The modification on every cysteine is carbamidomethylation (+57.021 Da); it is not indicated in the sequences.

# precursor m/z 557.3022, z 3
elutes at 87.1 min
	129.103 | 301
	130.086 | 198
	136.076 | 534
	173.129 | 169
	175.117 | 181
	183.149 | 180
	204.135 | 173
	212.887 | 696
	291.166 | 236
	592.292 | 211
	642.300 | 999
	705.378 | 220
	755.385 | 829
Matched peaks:
mz,ion
129.103,y1-H2O
130.086,y1-NH3
204.135,y2
291.166,y3
592.292,y6
642.300,b5
705.378,y7
755.385,b6
Best match: SWRPDLPLLAETSGK, probability 90%
Modifications: none
Monoisotopic mass: 1668.8835 Da
Matched intensity: 64%
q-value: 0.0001

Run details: The sample analysed here came from Microbacterium sp. LEw-1055. Experimental condition: strain: Viu22. Protease for the digest: trypsin. Measured on Q Exactive HF.